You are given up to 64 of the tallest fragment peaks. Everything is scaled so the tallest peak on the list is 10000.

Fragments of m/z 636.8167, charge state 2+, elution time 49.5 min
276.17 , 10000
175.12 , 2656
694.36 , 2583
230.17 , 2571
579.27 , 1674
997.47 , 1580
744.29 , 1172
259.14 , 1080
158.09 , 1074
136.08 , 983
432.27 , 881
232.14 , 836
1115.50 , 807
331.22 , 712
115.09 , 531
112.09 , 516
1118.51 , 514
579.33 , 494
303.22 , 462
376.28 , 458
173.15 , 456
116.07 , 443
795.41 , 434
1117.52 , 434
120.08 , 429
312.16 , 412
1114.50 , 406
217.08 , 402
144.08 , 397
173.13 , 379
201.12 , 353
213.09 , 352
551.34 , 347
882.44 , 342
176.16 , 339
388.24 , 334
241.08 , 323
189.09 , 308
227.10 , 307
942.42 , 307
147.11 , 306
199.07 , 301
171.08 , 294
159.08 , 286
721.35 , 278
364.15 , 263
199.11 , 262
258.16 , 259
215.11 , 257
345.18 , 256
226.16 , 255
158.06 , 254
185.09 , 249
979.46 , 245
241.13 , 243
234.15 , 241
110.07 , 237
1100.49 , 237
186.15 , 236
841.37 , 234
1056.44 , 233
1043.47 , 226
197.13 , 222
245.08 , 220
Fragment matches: y1 +R = 175.12 | y2 +T = 276.17 | y5 +TSD = 579.27 | y7 +FD = 841.37 | y8 +T = 942.42 | b1 +[TMT6plex]-T = 331.22 | b2 +T = 432.27 | b3 +F = 579.33 | b4 +D = 694.36 | b5 +T = 795.41 | b6 +S = 882.44 | b7 +D = 997.47 | y1-NH3 = 158.09 | y2-H2O = 258.16 | y2-NH3 = 259.14 | b7-H2O = 979.46 | a1 = 303.22 | a3 = 551.34 | internal TS-H2O = 171.08 | internal TS = 189.09 | internal DT-H2O = 199.07 | internal DT = 217.08 | internal TFD = 364.15 | imm. R-NH3 = 112.09 | imm. F = 120.08 | cleaved tag = 230.17
Matches: {"[TMT6plex]-TTFDTSDTR": 0.99}
Elemental formula: C50[13C]4H86N13[15N]O21
Monoisotopic mass: 1271.6196 Da
Error: -0.6 ppm
Cleavages seen: 8 of 8
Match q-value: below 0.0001
Protein match: Dynein heavy chain, cytoplasmic (Dhc64C, P37276)
Neutral mass: 1271.619 Da
Order not fixed by the main ion series: none

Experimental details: Species: Drosophila melanogaster. Experimental condition: extract: iPOND streptavidin pull-down of EdU-labelled nascent chromatin; multiplexed conditions: EdU pulse and thymidine chase replicates. For digestion, trypsin was used. Dissociation method: HCD.